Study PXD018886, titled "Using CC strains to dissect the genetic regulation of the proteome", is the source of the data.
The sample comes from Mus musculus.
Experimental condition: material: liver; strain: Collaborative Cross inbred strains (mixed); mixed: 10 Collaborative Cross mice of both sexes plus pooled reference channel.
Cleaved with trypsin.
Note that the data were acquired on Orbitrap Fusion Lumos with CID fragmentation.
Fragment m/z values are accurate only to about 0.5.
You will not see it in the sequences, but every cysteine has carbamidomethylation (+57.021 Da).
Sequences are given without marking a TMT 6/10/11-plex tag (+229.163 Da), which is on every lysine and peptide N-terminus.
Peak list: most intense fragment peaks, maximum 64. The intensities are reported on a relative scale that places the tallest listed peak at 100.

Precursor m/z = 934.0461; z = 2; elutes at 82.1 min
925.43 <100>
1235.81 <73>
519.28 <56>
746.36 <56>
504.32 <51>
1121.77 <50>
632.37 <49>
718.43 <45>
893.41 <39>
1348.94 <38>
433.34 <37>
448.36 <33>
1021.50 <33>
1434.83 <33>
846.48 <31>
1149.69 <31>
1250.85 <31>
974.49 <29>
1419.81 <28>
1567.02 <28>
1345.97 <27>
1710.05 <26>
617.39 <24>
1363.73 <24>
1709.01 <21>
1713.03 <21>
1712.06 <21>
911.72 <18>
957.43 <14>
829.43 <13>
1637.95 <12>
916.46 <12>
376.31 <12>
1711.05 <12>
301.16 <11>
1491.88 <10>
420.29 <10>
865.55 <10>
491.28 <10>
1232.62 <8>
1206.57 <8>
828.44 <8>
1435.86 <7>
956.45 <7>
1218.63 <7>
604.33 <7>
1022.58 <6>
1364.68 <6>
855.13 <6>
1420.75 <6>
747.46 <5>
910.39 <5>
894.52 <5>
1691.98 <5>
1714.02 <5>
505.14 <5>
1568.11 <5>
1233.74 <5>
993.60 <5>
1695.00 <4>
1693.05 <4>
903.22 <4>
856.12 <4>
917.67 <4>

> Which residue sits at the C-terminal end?
That is lysine (K).

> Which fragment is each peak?
y1 (376.31), y2 (433.34), y3 (504.32), y4 (617.39), y5 (718.43), y6 (846.48), y7 (974.49), y8 (1121.77), y9 (1235.81), y10 (1348.94), y11 (1419.81), y12 (1567.02), b1 (301.16), b2 (448.36), b3 (519.28), b4 (632.37), b5 (746.36), b6 (893.41), b7 (1021.50), b8 (1149.69), b9 (1250.85), b10 (1363.73), b11 (1434.83), b12 (1491.88), y6-18 (828.44), y6-17 (829.43), y7-18 (956.45), y7-17 (957.43), y9-17 (1218.63), b9-18 (1232.62), a2 (420.29), a3 (491.28), a4 (604.33), a6 (865.55), a7 (993.60), precursor-18^2+ (925.43), y3 isotope (505.14), b5 isotope (747.46), b6 isotope (894.52), b7 isotope (1022.58), b10 isotope (1364.68), y11 isotope (1420.75), b11 isotope (1435.86), y12 isotope (1568.11)

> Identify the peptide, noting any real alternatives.
AFALNFQQTIAGK
Certainty: 0.99

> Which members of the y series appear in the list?
y1, y2, y3, y4, y5, y6, y7, y8, y9, y10, y11 and y12.

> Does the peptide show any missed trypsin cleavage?
Zero missed sites.